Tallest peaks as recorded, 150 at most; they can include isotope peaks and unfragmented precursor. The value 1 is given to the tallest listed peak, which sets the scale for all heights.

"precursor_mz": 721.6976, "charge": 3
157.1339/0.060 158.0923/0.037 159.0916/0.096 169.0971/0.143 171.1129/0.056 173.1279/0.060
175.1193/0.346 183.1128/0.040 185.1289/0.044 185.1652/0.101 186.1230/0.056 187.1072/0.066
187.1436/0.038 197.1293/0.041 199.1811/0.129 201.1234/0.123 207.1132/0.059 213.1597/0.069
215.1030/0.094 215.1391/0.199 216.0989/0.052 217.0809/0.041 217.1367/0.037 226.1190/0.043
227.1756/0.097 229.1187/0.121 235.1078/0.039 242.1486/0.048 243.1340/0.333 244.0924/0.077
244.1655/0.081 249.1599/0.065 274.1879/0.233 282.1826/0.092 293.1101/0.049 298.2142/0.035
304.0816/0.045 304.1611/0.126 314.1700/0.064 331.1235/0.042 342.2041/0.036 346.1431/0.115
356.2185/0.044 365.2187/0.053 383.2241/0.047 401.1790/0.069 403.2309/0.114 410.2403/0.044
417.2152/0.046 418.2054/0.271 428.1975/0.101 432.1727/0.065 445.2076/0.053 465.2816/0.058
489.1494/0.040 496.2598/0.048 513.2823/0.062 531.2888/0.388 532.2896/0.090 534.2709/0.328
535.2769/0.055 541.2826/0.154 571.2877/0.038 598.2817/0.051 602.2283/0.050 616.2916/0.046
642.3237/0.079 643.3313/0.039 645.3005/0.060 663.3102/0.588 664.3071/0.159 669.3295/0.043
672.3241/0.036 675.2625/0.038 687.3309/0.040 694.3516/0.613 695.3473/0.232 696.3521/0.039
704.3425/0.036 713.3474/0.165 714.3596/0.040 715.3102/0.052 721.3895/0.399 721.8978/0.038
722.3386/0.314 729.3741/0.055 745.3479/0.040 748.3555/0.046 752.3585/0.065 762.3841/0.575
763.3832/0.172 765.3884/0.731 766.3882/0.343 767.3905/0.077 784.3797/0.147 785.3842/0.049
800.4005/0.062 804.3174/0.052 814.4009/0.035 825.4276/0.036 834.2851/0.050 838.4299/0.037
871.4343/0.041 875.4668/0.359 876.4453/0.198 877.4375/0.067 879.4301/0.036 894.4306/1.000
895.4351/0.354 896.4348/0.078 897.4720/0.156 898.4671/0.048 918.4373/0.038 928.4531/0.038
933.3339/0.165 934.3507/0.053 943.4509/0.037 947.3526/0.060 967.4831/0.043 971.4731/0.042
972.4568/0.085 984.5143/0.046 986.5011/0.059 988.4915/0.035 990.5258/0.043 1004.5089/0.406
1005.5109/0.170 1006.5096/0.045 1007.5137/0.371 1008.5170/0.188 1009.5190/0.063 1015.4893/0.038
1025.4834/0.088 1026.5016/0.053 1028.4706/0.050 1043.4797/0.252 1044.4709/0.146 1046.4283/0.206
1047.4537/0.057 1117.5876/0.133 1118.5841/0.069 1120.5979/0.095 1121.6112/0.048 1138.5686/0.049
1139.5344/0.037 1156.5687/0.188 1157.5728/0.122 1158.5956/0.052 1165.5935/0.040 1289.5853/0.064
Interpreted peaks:
y1 +R	175.12
y2 +E	304.16
y3 +N	418.21
y4 +I	531.29
y5 +Y	694.35
y6 +A	765.39
y7 +E	894.43
y8 +L	1007.51
y9 +L	1120.60
b5	428.20
b6 +I	541.28
b7 +T	642.32
b9 +AS	800.40
b11 +GD	972.46
b12 +A	1043.48
b13 +L	1156.57
y1-NH3	158.09
y3-NH3	401.18
y4-H2O	513.28
y6-NH3	748.36
b12-H2O	1025.48
b13-H2O	1138.57
a12	1015.49
ASG internal	216.10
GDA internal	244.09
PAI internal	282.18
ALL internal	298.21
LEA internal	314.17
ASGD internal	331.12
LLE internal	356.22
y4 M+1	532.29
b7 M+1	643.33
y6 M+1	766.39
y6 M+2	767.39
y7 M+1	895.44
y7 M+2	896.43
y8 M+1	1008.52
y8 M+2	1009.52
y9 M+1	1121.61
b13 M+1	1157.57
Proposed peptide: AGMPAITASGDALLEAYINER
Confidence: almost certain, 99%
Other candidates: n/a
PTMs: none
Monoisotopic mass: 2162.0678 Da
Precursor mass error: +1.5 ppm
Observed mass: 2162.071 Da
Stretches of unproven order: A1-A5, A8-S9, G10-D11
Looks chimeric with: VDMVDDEELLELVEMEVR (3+, m/z 721.68): b2 215.10, y2 274.19, b3 346.14, y3 403.23, y4 534.27, y5 663.31, b6 675.26, y6 762.38, y7 875.47, y8 1004.51, b9 1046.43, y9 1117.59

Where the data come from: The origin of the sample is Maribacter sp. MAR_2009_72. Sample conditions: strain: MAR_2009_72 (DSM 29384); material: cells; medium: HaHa_100V with 0.3 g/L casamino acids; treatment: galactose; dose: 2 g/L; time: harvest at OD600 0.25. Peptides were produced with trypsin as the protease. Acquired on Q Exactive HF with HCD.